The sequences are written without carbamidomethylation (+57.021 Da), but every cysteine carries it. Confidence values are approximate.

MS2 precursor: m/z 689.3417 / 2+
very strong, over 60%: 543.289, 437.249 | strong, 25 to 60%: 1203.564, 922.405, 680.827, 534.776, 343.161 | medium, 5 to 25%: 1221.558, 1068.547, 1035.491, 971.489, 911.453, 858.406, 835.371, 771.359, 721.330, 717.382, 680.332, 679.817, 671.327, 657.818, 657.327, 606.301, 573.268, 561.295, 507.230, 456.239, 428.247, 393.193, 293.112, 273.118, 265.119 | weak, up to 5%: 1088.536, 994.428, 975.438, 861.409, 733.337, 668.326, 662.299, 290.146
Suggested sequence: YEPDRQSVLDR
Estimated confidence: 99%
Not ruled out: nothing close
Error: +0.3 ppm | Share of listed intensity explained: 61% | Protein match: ATP synthase gamma chain (atpG, Q1CX34) | Location: 214-224 | Neutral mass: 1376.669 Da | Residues the ladder does not order: Y1-E2, P3-D4, Q6-L9
Matched peaks: 265.119 [a2] | 273.118 [y2-NH3] | 290.146 [y2] | 293.112 [b2] | 428.247 [y7-H2O++] | 437.249 [y7++] | 534.776 [y9-NH3++] | 543.289 [y9++] | 680.332 [prec-H2O++] | 680.827 [prec-NH3++] | 717.382 [y6] | 971.489 [y8-NH3] | 1068.547 [y9-NH3] | 1088.536 [b9] | 1203.564 [b10]

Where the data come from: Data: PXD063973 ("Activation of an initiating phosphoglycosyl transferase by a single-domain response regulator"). Taxonomy: Myxococcus xanthus DK 1622. Sample details: strain: DK1622 background; material: cells. The digesting enzyme was trypsin. MS2 spectra: HCD, acquired on Orbitrap Exploris 480.